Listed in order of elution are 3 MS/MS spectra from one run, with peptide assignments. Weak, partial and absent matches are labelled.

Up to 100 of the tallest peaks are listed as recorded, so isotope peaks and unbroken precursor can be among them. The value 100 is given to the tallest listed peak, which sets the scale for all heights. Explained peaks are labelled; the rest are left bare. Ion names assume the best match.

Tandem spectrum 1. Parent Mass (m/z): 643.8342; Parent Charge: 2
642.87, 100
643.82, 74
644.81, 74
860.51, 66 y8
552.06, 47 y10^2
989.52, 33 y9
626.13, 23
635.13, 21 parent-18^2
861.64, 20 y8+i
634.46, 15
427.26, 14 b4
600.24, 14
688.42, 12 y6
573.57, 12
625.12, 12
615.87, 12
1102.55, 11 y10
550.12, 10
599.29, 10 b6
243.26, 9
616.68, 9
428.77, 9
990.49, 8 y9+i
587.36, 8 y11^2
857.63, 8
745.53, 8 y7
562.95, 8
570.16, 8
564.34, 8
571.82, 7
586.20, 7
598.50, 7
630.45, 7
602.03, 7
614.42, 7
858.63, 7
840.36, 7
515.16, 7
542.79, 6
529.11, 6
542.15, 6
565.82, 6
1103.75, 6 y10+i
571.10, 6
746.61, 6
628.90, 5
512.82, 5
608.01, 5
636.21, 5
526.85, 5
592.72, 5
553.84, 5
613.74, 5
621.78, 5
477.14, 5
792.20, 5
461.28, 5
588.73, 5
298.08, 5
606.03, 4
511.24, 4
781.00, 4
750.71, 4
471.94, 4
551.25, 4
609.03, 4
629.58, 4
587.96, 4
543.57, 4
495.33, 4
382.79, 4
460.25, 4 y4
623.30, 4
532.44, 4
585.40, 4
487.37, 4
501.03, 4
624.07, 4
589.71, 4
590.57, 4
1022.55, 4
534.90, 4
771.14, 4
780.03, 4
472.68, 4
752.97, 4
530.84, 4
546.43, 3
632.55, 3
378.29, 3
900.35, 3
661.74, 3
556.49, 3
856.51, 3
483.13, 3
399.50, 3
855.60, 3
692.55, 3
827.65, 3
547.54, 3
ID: LALEN[Deamidated]GDIDVAR, probability 0.98

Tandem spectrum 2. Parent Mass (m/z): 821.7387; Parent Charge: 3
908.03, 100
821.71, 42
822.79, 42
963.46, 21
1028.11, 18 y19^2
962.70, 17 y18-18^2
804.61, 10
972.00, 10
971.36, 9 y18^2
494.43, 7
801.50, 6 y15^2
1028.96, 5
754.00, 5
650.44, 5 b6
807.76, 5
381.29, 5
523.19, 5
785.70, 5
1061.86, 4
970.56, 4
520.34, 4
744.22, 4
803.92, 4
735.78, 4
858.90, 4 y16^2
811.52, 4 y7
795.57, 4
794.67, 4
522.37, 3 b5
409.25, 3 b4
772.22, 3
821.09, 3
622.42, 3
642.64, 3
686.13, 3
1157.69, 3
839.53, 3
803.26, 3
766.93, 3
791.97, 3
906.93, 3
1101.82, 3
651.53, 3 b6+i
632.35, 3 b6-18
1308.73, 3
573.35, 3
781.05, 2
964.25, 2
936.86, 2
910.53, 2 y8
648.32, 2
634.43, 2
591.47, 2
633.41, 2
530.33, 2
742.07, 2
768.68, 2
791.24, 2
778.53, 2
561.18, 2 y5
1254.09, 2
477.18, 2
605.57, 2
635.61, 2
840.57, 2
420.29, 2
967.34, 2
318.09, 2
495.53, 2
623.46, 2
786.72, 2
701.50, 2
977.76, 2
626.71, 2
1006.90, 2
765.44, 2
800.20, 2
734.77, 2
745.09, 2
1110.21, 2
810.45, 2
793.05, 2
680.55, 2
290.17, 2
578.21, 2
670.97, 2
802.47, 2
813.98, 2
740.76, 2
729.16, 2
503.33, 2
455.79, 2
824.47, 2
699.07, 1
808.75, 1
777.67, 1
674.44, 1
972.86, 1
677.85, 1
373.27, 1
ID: GFGFIQPDN[Deamidated]GGTDVFVHISAVER, probability 0.80

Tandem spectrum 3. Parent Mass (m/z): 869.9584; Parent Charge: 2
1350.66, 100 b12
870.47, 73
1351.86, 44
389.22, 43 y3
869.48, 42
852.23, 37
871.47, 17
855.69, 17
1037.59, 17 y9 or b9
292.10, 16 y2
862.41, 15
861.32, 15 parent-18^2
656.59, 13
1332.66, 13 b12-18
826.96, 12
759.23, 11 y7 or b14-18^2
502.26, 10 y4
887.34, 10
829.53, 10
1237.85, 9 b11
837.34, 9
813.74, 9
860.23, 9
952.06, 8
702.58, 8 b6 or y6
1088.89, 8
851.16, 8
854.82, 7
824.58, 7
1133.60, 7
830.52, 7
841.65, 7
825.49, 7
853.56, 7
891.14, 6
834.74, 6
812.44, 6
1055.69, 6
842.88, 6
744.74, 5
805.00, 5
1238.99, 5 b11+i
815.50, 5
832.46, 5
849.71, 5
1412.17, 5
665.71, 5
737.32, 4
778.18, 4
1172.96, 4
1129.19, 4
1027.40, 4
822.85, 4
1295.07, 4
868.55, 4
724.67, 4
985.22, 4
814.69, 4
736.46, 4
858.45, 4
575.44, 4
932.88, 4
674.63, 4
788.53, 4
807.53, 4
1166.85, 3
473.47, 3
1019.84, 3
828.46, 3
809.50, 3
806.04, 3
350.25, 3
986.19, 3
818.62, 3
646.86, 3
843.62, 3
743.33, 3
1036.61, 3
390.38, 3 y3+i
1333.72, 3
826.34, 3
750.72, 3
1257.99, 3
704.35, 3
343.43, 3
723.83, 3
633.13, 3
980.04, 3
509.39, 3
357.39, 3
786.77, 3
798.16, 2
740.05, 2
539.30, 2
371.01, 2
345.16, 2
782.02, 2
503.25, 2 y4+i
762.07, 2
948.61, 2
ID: AFILEKYN[Deamidated]GTVIPSW, probability 0.35

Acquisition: Proteins were digested with trypsin. Acquisition was done on LTQ Orbitrap Elite. Fragment m/z values are accurate only to about 0.5.